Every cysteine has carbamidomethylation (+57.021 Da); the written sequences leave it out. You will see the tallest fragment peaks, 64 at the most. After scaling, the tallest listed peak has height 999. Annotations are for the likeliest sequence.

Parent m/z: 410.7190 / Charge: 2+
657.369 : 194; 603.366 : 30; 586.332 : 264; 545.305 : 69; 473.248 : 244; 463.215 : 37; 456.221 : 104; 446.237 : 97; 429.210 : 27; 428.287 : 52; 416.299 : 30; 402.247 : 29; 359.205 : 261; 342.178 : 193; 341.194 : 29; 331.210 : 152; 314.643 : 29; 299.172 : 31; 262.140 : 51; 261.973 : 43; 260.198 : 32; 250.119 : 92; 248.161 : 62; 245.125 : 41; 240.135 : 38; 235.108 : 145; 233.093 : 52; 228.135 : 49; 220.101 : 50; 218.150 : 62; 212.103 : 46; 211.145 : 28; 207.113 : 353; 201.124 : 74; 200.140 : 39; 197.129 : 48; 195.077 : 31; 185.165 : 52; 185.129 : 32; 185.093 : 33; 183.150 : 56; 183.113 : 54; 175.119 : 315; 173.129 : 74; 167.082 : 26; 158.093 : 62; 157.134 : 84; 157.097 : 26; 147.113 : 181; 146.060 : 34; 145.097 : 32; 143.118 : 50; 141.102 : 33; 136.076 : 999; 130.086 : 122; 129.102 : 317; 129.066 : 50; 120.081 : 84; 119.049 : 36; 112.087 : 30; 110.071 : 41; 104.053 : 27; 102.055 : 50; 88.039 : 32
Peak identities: 175.119 y1 +R; 359.205 y3 +PS; 473.248 y4 +N; 586.332 y5 +I; 657.369 y6 +A; 235.108 b2 +YA; 158.093 y1-NH3; 245.125 y2-NH3; 341.194 y3-H2O; 342.178 y3-NH3; 456.221 y4-NH3; 207.113 a2; 157.097 int. PS-CO; 157.134 int. AI-CO; 167.082 int. PS-H2O; 185.093 int. PS; 185.129 int. AI; 200.140 int. IN-CO; 212.103 int. NP; 228.135 int. IN; 299.172 int. AIN; 112.087 R-NH3 immonium; 136.076 Y immonium
Shortlist:
* YAINPSR: very high, 99%
Molecular formula: C36H57N11O11
Calculated mass: 819.4239 Da
Precursor mass error: -0.6 ppm
Share of listed intensity explained: 59%
Backbone bonds with an ion: 5 of 6
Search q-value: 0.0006
Observed mass: 819.423 Da
Residues the ladder does not order: P5-S6

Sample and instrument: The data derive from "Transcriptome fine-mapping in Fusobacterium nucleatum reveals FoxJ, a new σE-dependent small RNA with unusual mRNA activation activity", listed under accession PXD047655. The specimen is from Fusobacterium nucleatum subsp. nucleatum ATCC 23726. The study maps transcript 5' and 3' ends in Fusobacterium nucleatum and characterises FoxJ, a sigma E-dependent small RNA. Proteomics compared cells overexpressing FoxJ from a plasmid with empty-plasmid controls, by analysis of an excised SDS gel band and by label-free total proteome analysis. The sample: strain: ATCC 23726; material: cells; genome: NZ_CP028109.1. enzyme=trypsin. Acquisition: HCD on Orbitrap Fusion.